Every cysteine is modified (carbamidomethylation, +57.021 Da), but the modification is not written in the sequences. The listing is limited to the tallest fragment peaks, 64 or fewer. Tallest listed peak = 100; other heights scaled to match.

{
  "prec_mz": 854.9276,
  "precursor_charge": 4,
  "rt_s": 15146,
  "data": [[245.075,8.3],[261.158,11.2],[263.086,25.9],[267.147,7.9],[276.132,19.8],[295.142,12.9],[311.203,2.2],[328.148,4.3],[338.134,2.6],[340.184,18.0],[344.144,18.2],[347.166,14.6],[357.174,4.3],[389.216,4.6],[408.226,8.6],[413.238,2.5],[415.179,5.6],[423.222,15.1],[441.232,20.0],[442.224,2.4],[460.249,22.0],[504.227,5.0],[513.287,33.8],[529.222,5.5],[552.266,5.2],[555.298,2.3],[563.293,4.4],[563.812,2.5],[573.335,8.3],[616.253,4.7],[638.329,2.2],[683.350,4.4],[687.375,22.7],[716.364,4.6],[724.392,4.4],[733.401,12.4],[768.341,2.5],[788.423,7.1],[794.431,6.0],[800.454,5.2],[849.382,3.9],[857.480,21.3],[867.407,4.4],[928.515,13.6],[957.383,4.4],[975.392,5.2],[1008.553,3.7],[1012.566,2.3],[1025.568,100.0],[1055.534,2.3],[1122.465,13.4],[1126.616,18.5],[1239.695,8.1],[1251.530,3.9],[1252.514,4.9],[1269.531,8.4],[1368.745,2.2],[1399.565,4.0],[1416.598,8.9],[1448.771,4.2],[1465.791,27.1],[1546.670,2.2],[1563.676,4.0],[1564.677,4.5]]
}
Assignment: DLDANSGSSQFFFFLFQPELTPAGLNLLDGR
Confidence: secure
Also possible: n/a
Precursor mass error: +2.6 ppm
Matched intensity: 81%
Cleavages seen: 21 of 30
Residues the ladder does not order: D1-D3, G7-Q10, L15-Q17, D29-R31
Peaks accounted for: int(FL) at 261.158 | int(FF-CO) at 267.147 | int(QF) at 276.132 | int(FF) at 295.142 | int(PEL) at 340.184 | b3 at 344.144 | y3 at 347.166 | int(LFQ) at 389.216 | int(FFL) at 408.226 | b4 at 415.179 | int(PELT) at 441.232 | y4 at 460.249 | y10²⁺ at 513.287 | b5 at 529.222 | y11-NH3²⁺ at 555.298 | y11²⁺ at 563.812 | y5 at 573.335 | b6 at 616.253 | y6 at 687.375 | y14-H2O²⁺ at 724.392 | y14²⁺ at 733.401 | y15-H2O²⁺ at 788.423 | y7 at 800.454 | y8 at 857.480 | y9 at 928.515 | b10-H2O at 957.383 | b10 at 975.392 | y10 at 1025.568 | b11 at 1122.465 | y11 at 1126.616 | y12 at 1239.695 | b12-H2O at 1251.530 | b12-NH3 at 1252.514 | b12 at 1269.531 | y13 at 1368.745 | b13-NH3 at 1399.565 | b13 at 1416.598 | y14-NH3 at 1448.771 | y14 at 1465.791 | b14 at 1563.676 | b14 M+1 at 1564.677

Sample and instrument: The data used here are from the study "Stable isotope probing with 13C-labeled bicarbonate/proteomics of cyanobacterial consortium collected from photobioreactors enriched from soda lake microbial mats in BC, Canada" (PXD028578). Sample origin: Phormidium sp. OSCR. Recorded for this sample: material: cell pellet; treatment: 13C-bicarbonate (2% 13C); setting: stirred photobioreactor, 16:8 h light:dark. The proteins had been digested by trypsin. These are HCD spectra acquired on Q Exactive.